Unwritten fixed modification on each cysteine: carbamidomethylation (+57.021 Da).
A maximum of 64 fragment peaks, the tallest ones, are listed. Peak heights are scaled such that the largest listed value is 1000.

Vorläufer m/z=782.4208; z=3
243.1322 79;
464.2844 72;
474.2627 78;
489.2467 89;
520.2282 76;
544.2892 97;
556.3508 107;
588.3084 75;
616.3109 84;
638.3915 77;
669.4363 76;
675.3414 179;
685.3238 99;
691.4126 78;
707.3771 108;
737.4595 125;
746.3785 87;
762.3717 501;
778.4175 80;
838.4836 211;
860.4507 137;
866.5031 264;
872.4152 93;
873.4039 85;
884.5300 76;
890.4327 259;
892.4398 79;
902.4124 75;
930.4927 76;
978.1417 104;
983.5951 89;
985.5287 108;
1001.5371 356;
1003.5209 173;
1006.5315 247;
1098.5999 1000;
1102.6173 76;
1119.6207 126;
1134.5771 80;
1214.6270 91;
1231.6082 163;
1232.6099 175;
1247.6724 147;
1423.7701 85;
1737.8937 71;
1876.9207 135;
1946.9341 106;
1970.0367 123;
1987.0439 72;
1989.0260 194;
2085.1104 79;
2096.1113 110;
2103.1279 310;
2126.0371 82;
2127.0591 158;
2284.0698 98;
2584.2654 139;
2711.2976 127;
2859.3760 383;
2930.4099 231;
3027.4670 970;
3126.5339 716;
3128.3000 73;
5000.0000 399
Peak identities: 464.2844: y4 | 691.4126: y6 +NL | 838.4836: y7 +F | 1001.5371: y8 +Y | 1098.5999: y9 +P | 2103.1279: y18 | 243.1322: b2 +EL | 1119.6207: b10 | 1247.6724: b11 +Q | 1987.0439: y17-NH3 | 2085.1104: y18-H2O | 1006.5315: b17-NH3++
Best match: ELVQQIHTVAQPYFNLFGIK
Estimated confidence: probable
Lower-ranked matches: none in contention
Precursor error: -7.4 ppm | Intensity explained: 25% | Neutral mass: 2344.241 Da | Order not shown by the fragments: E1-L2, V3-A10, N15-L16, F17-K20
Apparently also in the isolation window: FVPLVIAQVEPM(ox)LQSSVANER, 3+, precursor 781.75. Ions: 556.3508: b5 | 588.3084: y5 | 669.4363: b6 | 675.3414: y6 | 762.3717: y7 | 890.4327: y8 | 1003.5209: y9

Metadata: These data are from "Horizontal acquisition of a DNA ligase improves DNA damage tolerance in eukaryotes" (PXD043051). Source organism: Adineta vaga. Sample details: material: whole animal soluble protein extract. The digesting enzyme was trypsin. Source instrument: timsTOF Pro.